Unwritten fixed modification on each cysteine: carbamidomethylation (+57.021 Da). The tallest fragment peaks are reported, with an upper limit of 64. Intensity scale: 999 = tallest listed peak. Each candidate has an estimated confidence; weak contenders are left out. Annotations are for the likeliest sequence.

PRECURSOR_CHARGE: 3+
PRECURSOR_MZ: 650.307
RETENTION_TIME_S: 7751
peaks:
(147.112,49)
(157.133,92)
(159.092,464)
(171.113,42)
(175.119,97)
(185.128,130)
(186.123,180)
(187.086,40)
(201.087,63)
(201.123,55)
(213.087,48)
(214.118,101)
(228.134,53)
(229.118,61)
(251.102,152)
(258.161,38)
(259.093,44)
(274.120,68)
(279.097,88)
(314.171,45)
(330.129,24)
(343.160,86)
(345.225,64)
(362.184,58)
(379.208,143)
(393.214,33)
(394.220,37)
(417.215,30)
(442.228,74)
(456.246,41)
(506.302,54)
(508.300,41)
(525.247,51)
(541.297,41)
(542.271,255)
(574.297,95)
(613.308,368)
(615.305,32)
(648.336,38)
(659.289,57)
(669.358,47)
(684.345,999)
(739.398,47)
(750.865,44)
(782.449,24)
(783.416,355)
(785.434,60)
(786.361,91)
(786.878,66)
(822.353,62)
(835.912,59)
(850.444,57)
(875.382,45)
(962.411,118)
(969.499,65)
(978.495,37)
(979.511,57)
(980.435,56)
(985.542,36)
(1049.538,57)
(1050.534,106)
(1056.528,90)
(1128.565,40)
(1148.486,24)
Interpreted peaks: 175.119 (y1), 379.208 (y3), 542.271 (y4), 613.308 (y5), 684.345 (y6), 783.416 (y7), 969.499 (y8), 1056.528 (y9), 185.128 (b2), 314.171 (b3), 659.289 (b6), 822.353 (b7), 980.435 (b9), 362.184 (y3-NH3), 525.247 (y4-NH3), 875.382 (b8-H2O), 962.411 (b9-H2O), 1148.486 (b10-H2O), 157.133 (a2), 171.113 (internal-VA), 201.087 (internal-AE), 259.093 (internal-EE), 274.120 (internal-SW), 330.129 (internal-AEE), 159.092 (imm. W)
ID: LAEESEYASWVAAYGFR (99%)
Modifications: none
Calculated monoisotopic mass: 1947.9003 Da
Share of listed intensity explained: 62%
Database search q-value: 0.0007
Measured neutral mass: 1947.899 Da
Residues the ladder does not order: L1-A2, E4-E6, G15-F16

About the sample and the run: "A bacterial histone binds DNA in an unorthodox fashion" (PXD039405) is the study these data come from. Conditions of this sample: organism: Bdellovibrio bacteriovorus; material: cells; extract: whole cell extract; method: Q Exactive, HCD, 120 min gradient. Protease: trypsin. Frag. method: HCD.